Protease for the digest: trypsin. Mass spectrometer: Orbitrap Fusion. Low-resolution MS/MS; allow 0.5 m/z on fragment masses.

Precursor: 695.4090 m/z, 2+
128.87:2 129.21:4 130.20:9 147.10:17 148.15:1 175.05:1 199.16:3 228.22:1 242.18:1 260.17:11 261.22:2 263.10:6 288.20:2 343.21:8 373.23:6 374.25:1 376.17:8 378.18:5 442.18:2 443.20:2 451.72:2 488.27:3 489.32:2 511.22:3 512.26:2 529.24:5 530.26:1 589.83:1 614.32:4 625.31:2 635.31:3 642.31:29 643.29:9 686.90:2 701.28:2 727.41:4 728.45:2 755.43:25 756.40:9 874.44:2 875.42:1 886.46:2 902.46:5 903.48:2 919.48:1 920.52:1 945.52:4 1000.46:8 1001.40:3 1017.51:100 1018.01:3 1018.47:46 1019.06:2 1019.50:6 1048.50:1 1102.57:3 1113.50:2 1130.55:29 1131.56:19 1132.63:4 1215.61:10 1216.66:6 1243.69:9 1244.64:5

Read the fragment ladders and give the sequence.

The neutral mass is 1388.803 Da for the 2+ precursor at m/z 695.4090.

y ladder, read from the C-terminal end, beginning with water plus a proton (19.018):
y1 147.10: +128.08 = K/Q
y2 260.17: +113.07 = L/I
y3 373.23: +113.06 = L/I
y4 488.27: +115.04 = D
y5 635.31: +147.04 = F
Subtract the last y ion from the whole peptide (MH+): 754.50 = residues not identified by this step

b series | from N-terminus | start H+ (1.007):
b? 343.21: +342.20 = a gap that fits R + W (order open)
b? 442.18: +98.97 = V
b? 529.24: +87.06 = S
b? 642.31: +113.07 = L/I
b? 755.43: +113.12 = L/I
b? 902.46: +147.03 = F
b? 1017.51: +115.05 = D
b? 1130.55: +113.04 = L/I
b? 1243.69: +113.14 = L/I
Gap from the last b ion to MH+ - H2O: 128.11 = K/Q

Result: [342.20]VSLLFDLL(K/Q), incomplete where a mass is shown. Leu and Ile weigh the same, so both are written L.

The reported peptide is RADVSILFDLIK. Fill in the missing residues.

Gap 342.20 -> RAD (342.165)
The whole peptide comes to 1388.803 Da, against 1388.803 measured.

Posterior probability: 99%
Interpreted peaks:
130.20: y1-NH3
147.10: y1
242.18: y2-H2O
260.17: y2
343.21: b3
373.23: y3
374.25: y3 13C
378.18: b7(2+)
442.18: b4
451.72: b8(2+)
488.27: y4
511.22: b5-H2O
529.24: b5
530.26: b5 13C
614.32: a6
625.31: b6-NH3
635.31: y5
642.31: b6
643.29: b6 13C
727.41: a7
755.43: b7
756.40: b7 13C
874.44: a8
902.46: b8
903.48: b8 13C
1000.46: b9-NH3
1001.40: b9-NH3 13C
1017.51: b9
1102.57: a10
1130.55: b10
1131.56: b10 13C
1215.61: y11-H2O or a11
1243.69: b11
1244.64: b11 13C